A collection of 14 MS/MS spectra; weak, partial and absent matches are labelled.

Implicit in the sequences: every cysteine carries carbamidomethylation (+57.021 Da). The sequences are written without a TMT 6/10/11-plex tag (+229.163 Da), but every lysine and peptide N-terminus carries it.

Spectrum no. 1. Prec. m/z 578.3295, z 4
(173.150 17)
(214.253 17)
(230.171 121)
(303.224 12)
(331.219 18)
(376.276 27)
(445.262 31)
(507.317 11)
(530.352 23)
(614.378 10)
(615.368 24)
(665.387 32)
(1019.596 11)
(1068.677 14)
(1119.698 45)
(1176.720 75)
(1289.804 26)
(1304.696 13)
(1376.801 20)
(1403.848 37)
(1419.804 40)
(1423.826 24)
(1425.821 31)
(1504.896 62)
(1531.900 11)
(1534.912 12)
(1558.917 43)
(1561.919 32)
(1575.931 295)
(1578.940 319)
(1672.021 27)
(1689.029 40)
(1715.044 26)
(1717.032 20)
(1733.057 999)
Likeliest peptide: HAAERPGGTPTPVIAYSK - 0.60
Assignments: {"230.171": "whole tag", "376.276": "y_1", "1304.696": "b_11", "1419.804": "y_12"}

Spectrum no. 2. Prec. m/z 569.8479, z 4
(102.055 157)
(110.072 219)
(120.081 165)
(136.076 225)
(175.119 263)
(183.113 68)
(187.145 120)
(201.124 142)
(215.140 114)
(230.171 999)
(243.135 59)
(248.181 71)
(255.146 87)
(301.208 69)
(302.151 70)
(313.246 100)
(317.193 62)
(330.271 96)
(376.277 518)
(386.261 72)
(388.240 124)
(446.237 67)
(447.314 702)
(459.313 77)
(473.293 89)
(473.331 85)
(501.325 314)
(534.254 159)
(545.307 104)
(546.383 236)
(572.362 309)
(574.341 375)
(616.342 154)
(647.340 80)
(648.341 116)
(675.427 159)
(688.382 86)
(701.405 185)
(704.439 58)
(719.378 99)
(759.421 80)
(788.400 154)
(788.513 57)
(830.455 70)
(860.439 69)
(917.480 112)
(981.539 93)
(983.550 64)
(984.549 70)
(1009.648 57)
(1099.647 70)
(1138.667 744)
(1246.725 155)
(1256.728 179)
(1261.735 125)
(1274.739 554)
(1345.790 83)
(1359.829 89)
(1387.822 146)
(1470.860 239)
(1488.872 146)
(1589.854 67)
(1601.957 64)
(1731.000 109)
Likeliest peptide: ASLAETDKITLEVAK - 0.99
Formula: C93[13C]12H181N20[15N]3O31 | Calculated monoisotopic mass: 2275.3607 Da | Precursor error: +0.8 ppm | Order not shown by the fragments: T6-D7
Assignments: {"102.055": "imm E", "230.171": "whole tag", "301.208": "b_1", "376.277": "y_1", "388.240": "b_2", "447.314": "y_2", "473.331": "a_3", "501.325": "b_3", "546.383": "y_3", "572.362": "b_4", "574.341": "TDK internal", "675.427": "y_4", "701.405": "b_5", "788.513": "y_5", "917.480": "b_7", "1256.728": "b_8-H2O", "1274.739": "b_8", "1359.829": "a_9", "1387.822": "b_9", "1470.860": "b_10-H2O", "1488.872": "b_10", "1601.957": "b_11", "1731.000": "b_12"}

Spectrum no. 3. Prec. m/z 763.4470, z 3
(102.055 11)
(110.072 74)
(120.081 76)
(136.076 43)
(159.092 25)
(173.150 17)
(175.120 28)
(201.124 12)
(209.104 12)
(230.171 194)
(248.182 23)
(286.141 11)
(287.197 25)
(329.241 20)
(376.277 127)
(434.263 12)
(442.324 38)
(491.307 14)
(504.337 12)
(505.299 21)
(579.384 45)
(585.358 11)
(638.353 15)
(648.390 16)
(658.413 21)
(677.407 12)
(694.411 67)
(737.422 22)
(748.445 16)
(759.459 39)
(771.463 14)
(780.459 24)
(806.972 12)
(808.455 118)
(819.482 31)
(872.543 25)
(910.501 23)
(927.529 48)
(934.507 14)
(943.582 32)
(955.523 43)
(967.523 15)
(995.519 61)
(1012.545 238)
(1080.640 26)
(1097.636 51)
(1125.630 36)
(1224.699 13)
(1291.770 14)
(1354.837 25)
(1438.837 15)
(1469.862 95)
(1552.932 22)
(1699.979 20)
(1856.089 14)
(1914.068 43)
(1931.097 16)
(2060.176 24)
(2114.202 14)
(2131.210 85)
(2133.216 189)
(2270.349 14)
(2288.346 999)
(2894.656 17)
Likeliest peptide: GFGFVLFKDAASVDK - 0.90
Formula: C100[13C]12H173N20[15N]3O27 | Calculated monoisotopic mass: 2287.3185 Da | Precursor error: +0.3 ppm | Order not shown by the fragments: G1-F2, G3-F4, S12-V13
Assignments: {"120.081": "imm F", "230.171": "whole tag", "376.277": "y_1", "434.263": "b_2", "491.307": "y_2", "638.353": "b_4", "677.407": "y_4", "737.422": "b_5", "748.445": "y_5", "819.482": "y_6", "934.507": "y_7", "1291.770": "y_8", "1354.837": "b_8", "1438.837": "y_9", "1469.862": "b_9", "2288.346": "precursor"}

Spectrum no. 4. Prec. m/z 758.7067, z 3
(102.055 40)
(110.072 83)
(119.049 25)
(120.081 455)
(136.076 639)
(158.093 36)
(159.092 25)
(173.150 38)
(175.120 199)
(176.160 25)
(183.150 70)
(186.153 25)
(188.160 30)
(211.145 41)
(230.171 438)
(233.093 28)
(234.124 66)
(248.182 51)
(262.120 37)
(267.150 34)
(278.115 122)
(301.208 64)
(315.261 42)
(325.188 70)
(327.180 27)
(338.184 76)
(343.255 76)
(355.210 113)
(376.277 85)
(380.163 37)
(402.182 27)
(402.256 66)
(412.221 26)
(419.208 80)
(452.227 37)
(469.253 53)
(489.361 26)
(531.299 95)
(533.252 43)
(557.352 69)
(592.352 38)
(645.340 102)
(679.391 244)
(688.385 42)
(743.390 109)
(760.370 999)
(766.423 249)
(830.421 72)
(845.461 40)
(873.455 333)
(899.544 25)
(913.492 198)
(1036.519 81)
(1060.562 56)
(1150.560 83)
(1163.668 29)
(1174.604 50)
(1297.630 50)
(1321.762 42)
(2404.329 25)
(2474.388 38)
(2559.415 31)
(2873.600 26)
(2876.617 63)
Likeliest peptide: ATENDIYNFFSPLNPM[Oxidation]R - 0.99
Formula: C99[13C]4H153N24[15N]O31S | Calculated monoisotopic mass: 2273.0990 Da | Precursor error: -0.3 ppm | Order not shown by the fragments: P12-L13, P15-M16
Assignments: {"102.055": "imm E", "120.081": "imm F", "136.076": "imm Y", "158.093": "y_1-NH3", "175.120": "y_1", "183.150": "PL-CO internal", "211.145": "PL internal", "230.171": "whole tag", "234.124": "NF-CO internal", "262.120": "NF internal", "278.115": "YN internal", "301.208": "b_1", "325.188": "PLN internal", "355.210": "y_3-CH4SO", "402.182": "y_3-NH3", "402.256": "b_2", "412.221": "SPLN internal", "419.208": "y_3", "469.253": "y_4-CH4SO", "531.299": "b_3", "533.252": "y_4", "645.340": "b_4", "679.391": "y_6-CH4SO", "743.390": "y_6", "760.370": "b_5", "766.423": "y_7-CH4SO", "830.421": "y_7", "845.461": "a_6", "873.455": "b_6", "913.492": "y_8-CH4SO", "1036.519": "b_7", "1060.562": "y_9-CH4SO", "1150.560": "b_8", "1174.604": "y_10-CH4SO", "1297.630": "b_9"}

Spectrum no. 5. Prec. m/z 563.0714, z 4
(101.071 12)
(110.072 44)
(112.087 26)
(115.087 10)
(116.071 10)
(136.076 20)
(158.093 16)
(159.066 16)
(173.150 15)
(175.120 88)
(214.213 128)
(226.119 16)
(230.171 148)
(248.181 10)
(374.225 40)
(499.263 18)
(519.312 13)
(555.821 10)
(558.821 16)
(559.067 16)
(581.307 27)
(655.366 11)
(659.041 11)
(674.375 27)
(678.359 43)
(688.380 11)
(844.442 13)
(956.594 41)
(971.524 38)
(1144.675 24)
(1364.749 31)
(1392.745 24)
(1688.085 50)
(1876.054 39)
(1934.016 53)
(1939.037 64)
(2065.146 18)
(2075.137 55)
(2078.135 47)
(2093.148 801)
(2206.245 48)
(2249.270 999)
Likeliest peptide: GSPQKTSCSPQKTR - 0.90
Formula: C86[13C]12H168N25[15N]3O29S | Calculated monoisotopic mass: 2248.2566 Da | Precursor error: -0.1 ppm | Order not shown by the fragments: G1-S2, P3-K5, T6-S7, C8-T13
Assignments: {"101.071": "imm Q", "112.087": "imm R-NH3", "158.093": "y_1-NH3", "175.120": "y_1", "230.171": "whole tag", "374.225": "b_2", "558.821": "precursor-NH3 4+", "559.067": "precursor-NH3 4+ isotope", "956.594": "b_5", "1144.675": "b_7", "1876.054": "y_12", "2249.270": "precursor"}

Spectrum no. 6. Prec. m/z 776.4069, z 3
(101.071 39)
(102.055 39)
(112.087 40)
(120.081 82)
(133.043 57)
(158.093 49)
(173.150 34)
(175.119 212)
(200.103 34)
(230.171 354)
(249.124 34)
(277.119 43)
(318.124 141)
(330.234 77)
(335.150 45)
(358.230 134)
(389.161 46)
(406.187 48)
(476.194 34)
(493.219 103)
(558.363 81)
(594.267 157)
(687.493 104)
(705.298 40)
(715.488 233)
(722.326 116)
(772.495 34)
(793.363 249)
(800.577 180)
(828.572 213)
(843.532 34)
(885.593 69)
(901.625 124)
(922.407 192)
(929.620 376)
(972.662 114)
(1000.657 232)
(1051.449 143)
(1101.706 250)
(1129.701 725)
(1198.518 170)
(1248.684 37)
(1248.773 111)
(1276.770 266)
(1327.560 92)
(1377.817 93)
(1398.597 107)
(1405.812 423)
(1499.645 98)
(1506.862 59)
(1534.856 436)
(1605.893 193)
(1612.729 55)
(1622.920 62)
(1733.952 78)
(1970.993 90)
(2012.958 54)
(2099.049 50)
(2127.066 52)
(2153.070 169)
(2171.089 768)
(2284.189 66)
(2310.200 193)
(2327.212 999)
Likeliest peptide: QKLTAEFEEAQTSACR - 0.99
Formula: C93[13C]8H165N25[15N]2O33S | Calculated monoisotopic mass: 2326.1993 Da | Precursor error: -0.2 ppm | Order not shown by the fragments: none
Assignments: {"101.071": "imm Q", "102.055": "imm E", "112.087": "imm R-NH3", "120.081": "imm F", "133.043": "imm C(cam)", "158.093": "y_1-NH3", "175.119": "y_1", "200.103": "AQ internal", "230.171": "whole tag", "249.124": "EF-CO internal", "277.119": "EF internal", "318.124": "y_2-NH3", "330.234": "a_1", "335.150": "y_2", "358.230": "b_1", "389.161": "y_3-NH3", "406.187": "y_3", "476.194": "y_4-NH3", "493.219": "y_4", "594.267": "y_5", "687.493": "a_2", "705.298": "y_6-NH3", "715.488": "b_2", "722.326": "y_6", "793.363": "y_7", "800.577": "a_3", "828.572": "b_3", "901.625": "a_4", "922.407": "y_8", "929.620": "b_4", "972.662": "a_5", "1000.657": "b_5", "1051.449": "y_9", "1101.706": "a_6", "1129.701": "b_6", "1198.518": "y_10", "1248.773": "a_7", "1276.770": "b_7", "1327.560": "y_11", "1377.817": "a_8", "1398.597": "y_12", "1405.812": "b_8", "1499.645": "y_13", "1506.862": "a_9", "1534.856": "b_9", "1605.893": "b_10", "1612.729": "y_14", "1733.952": "b_11", "2327.212": "precursor"}

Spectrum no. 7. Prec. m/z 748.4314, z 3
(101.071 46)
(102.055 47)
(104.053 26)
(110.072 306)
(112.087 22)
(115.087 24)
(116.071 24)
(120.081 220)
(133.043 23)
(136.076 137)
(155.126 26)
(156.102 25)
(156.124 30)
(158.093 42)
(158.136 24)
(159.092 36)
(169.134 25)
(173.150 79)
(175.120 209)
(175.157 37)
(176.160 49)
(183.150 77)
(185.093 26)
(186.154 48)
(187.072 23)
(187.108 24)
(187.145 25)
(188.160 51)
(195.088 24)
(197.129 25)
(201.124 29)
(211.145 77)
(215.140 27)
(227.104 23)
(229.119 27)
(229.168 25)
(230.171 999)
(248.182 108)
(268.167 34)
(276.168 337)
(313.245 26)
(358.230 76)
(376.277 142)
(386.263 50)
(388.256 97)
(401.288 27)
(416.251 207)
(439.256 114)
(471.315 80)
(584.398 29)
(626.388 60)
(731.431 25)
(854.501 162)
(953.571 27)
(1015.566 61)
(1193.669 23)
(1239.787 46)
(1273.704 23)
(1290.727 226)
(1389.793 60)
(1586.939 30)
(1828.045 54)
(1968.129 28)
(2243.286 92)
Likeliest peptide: WPLLDVPSSATVKDTR - 0.90
Formula: C96[13C]8H169N23[15N]2O29 | Calculated monoisotopic mass: 2242.2727 Da | Precursor error: -0.2 ppm | Order not shown by the fragments: P2-L3, L4-D5, S8-D14
Assignments: {"112.087": "imm R-NH3", "158.093": "y_1-NH3", "159.092": "imm W", "175.120": "y_1", "230.171": "whole tag", "276.168": "y_2", "388.256": "a_1", "416.251": "b_1", "439.256": "PLLD internal", "626.388": "b_3", "731.431": "y_4-NH3", "854.501": "b_5", "953.571": "b_6", "1193.669": "y_9", "1273.704": "y_10-NH3", "1290.727": "y_10", "1389.793": "y_11", "1828.045": "y_15", "1968.129": "b_14", "2243.286": "precursor"}

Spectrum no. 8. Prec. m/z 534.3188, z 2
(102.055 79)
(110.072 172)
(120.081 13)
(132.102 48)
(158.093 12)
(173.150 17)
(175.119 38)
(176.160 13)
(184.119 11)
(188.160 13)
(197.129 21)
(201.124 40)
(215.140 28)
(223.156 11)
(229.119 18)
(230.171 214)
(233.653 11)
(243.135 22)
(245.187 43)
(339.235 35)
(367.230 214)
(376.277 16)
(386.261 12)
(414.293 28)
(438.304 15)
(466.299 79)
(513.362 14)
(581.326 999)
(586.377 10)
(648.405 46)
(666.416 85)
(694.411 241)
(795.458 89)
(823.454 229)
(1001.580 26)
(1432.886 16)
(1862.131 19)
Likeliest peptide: HVDLEIL - 0.85
Formula: C46[13C]4H83N10[15N]O14 | Calculated monoisotopic mass: 1066.6226 Da | Precursor error: +0.5 ppm | Order not shown by the fragments: none
Assignments: {"102.055": "imm E", "110.072": "imm H", "132.102": "y_1", "201.124": "DL-CO internal", "215.140": "LE-CO internal", "229.119": "DL internal", "230.171": "whole tag", "243.135": "LE internal", "245.187": "y_2", "339.235": "a_1", "367.230": "b_1", "438.304": "a_2", "466.299": "b_2", "581.326": "b_3", "666.416": "a_4", "694.411": "b_4", "795.458": "a_5", "823.454": "b_5"}

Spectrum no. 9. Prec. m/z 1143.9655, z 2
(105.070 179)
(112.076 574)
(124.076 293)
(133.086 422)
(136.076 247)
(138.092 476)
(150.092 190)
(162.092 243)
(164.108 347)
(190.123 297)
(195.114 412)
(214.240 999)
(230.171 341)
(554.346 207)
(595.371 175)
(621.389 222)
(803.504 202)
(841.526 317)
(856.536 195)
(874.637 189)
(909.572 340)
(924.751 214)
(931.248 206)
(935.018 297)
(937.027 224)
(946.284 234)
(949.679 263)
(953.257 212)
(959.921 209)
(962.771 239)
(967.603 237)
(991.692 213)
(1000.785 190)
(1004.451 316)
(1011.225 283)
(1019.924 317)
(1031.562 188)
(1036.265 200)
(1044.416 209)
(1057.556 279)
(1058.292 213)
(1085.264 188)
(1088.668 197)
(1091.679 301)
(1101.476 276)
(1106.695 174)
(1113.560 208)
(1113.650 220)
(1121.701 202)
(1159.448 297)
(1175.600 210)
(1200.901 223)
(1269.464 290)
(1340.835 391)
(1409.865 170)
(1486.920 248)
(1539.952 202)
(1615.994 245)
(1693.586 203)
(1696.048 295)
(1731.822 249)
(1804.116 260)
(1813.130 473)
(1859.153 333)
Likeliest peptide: unknown

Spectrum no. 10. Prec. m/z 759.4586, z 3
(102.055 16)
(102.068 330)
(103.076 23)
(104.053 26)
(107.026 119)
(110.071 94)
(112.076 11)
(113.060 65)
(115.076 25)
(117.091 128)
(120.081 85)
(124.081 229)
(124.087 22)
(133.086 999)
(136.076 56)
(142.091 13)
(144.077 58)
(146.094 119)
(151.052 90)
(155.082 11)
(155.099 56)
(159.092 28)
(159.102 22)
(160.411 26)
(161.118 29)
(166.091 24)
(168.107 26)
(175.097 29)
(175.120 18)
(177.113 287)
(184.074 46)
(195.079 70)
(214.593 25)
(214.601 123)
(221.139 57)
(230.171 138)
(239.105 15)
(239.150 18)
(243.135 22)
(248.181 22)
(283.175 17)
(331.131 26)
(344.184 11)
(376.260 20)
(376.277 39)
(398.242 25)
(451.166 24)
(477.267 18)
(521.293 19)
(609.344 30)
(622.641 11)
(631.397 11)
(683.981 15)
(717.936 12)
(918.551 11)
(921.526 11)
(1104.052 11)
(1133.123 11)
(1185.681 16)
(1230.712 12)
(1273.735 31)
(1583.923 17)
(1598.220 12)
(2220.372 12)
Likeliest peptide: no peptide assigned

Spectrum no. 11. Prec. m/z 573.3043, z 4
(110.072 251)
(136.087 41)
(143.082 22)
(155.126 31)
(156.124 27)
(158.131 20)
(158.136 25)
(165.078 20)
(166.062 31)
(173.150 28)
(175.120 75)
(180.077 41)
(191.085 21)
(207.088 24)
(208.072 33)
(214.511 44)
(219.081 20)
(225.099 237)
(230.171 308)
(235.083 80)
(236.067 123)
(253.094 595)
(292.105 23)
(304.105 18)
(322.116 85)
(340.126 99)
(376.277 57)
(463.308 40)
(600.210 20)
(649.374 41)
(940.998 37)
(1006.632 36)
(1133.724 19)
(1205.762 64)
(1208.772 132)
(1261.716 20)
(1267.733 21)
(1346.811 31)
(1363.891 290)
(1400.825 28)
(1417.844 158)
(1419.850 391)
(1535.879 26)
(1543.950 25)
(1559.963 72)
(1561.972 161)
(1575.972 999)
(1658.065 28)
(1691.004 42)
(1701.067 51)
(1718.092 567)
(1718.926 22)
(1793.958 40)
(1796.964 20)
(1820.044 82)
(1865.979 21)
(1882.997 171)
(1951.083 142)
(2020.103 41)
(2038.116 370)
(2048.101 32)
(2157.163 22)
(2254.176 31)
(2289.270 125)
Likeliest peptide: no reliable match

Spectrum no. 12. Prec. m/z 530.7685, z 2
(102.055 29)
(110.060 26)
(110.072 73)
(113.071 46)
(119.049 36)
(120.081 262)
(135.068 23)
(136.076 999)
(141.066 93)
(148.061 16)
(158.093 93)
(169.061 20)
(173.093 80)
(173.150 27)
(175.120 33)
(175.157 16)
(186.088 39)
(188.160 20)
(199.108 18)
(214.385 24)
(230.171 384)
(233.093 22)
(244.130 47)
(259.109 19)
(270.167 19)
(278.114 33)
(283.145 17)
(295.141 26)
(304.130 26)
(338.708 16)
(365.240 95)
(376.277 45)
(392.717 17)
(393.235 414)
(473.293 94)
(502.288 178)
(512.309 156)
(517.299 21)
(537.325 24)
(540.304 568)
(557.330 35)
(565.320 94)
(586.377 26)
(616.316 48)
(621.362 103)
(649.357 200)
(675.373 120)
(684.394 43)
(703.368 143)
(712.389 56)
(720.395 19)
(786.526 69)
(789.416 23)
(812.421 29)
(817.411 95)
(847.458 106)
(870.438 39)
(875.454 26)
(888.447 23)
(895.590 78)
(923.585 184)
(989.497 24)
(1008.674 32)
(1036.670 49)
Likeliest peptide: unknown

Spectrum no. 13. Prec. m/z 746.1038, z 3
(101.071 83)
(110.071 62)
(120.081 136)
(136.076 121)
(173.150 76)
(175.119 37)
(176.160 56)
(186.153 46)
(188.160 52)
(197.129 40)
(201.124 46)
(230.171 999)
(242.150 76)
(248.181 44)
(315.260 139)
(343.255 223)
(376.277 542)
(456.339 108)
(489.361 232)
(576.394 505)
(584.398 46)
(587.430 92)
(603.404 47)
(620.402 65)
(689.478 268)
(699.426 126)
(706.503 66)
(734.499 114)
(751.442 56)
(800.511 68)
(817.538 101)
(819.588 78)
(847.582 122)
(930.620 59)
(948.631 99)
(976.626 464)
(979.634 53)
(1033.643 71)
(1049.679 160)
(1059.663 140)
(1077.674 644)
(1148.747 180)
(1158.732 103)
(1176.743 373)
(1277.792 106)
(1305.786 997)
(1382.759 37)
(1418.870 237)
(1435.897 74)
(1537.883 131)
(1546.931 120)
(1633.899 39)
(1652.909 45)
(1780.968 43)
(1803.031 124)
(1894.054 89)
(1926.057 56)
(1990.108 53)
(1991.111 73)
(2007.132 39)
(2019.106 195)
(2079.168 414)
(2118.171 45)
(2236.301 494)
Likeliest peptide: no peptide assigned

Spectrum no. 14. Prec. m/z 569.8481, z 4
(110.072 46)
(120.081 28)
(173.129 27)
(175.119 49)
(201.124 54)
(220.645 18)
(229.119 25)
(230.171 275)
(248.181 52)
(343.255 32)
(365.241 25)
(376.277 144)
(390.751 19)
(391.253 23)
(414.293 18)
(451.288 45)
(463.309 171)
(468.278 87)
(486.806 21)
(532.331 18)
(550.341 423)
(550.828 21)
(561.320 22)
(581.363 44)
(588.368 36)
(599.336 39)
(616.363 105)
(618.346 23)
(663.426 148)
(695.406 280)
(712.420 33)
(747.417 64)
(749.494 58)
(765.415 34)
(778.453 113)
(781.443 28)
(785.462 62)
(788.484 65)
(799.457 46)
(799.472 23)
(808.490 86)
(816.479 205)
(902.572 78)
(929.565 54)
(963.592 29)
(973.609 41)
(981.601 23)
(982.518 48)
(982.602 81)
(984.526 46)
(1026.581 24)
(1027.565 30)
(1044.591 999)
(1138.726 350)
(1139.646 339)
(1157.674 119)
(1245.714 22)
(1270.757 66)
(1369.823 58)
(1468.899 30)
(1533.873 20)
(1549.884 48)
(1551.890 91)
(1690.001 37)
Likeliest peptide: LHSLQVLVLSNNALRTLR - 0.80
Assignments: {"110.072": "imm H", "175.119": "y_1", "230.171": "whole tag", "343.255": "b_1", "365.241": "y_6 2+", "808.490": "b_5", "1026.581": "y_9-H2O", "1027.565": "y_9-NH3", "1044.591": "y_9", "1157.674": "y_10", "1369.823": "y_12", "1468.899": "y_13"}

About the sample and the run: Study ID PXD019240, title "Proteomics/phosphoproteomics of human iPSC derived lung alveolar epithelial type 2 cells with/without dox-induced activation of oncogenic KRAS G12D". In terms of species, the sample is from Homo sapiens. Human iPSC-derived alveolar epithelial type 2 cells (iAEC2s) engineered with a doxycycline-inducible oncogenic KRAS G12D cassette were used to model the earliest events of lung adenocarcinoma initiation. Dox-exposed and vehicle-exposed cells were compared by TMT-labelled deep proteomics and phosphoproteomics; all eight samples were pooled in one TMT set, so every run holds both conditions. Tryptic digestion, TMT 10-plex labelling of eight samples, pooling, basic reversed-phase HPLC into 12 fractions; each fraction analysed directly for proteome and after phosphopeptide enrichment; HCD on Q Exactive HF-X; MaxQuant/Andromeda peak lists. The peptides result from digestion with trypsin. Spectra from Q Exactive HF-X. Fragment m/z values are singly charged equivalents where a charge could be assigned, and as recorded otherwise.